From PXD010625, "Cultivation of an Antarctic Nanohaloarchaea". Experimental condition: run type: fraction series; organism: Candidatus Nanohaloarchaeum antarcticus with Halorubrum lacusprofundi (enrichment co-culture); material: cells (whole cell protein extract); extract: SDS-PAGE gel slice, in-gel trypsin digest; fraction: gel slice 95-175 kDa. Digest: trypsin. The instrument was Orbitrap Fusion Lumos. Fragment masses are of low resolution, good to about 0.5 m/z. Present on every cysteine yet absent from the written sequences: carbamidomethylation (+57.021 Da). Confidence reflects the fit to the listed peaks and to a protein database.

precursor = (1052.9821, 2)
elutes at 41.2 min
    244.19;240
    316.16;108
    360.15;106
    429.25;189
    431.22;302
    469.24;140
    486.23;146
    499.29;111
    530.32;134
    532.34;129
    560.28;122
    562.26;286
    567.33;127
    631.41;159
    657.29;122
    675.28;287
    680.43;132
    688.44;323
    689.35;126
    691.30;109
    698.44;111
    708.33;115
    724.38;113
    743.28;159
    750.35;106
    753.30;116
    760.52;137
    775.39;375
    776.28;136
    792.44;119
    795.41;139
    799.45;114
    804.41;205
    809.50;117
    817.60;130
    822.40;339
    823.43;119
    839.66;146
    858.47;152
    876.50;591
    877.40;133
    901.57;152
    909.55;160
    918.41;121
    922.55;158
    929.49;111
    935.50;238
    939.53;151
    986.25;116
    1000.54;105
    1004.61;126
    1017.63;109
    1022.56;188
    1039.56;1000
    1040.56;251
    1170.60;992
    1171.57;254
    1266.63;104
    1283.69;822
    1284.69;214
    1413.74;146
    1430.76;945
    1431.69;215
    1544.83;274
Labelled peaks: y2 = 244.19 | b3 = 316.16 | y4 = 429.25 | b4 = 431.22 | y5 = 530.32 | b5 = 562.26 | y6 = 631.41 | b6-H2O = 657.29 | b6 = 675.28 | y7 = 688.44 | y7 iso1 = 689.35 | y8 = 775.39 | y8 iso1 = 776.28 | b7-H2O = 804.41 | b7 = 822.40 | b7 iso1 = 823.43 | y9-H2O = 858.47 | y9 = 876.50 | y9 iso1 = 877.40 | b8 = 935.50 | y10-NH3 = 1022.56 | y10 = 1039.56 | y10 iso1 = 1040.56 | y11 = 1170.60 | y11 iso1 = 1171.57 | y12-NH3 = 1266.63 | y12 = 1283.69 | y12 iso1 = 1284.69 | y13-NH3 = 1413.74 | y13 = 1430.76 | y13 iso1 = 1431.69
Sequence: DAEDMLFLMYTSGTTGQPK, very strong
Modifications: none | Mass error: +0.2 ppm | Share of listed intensity explained: 69% | Bonds covered: 14 of 18